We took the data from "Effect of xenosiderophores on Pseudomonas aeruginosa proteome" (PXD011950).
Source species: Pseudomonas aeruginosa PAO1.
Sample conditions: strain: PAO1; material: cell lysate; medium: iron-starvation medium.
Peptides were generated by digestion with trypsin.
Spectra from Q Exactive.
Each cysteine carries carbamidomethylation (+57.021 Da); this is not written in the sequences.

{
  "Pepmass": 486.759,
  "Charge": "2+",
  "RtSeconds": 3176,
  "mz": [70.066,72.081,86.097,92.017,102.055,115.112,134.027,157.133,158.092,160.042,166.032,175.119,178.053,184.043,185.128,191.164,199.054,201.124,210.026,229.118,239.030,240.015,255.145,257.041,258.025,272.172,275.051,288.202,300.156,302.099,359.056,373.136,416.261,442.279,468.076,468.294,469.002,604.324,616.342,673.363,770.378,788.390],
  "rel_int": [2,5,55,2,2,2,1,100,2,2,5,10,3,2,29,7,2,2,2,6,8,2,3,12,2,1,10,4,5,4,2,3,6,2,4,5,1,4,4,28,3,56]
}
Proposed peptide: ALDGEAQLR - very high
PTMs: none; Cleavages seen: 6 of 8; From protein: AMB antimetabolite synthetase AmbE (ambE, Q9I1H3); Protein's organism: Pseudomonas aeruginosa; Order taken from the database: A1-L2, E5-A6
Interpreted peaks: 175.119 = y1 | 288.202 = y2 | 416.261 = y3 | 616.342 = y5 | 673.363 = y6 | 788.390 = y7 | 185.128 = b2 | 300.156 = b3 | 158.092 = y1-NH3 | 770.378 = y7-H2O | 157.133 = a2 | 201.124 = LD-CO internal | 229.118 = LD internal | 302.099 = DGE internal | 373.136 = DGEA internal | 86.097 = imm. L/I | 102.055 = imm. E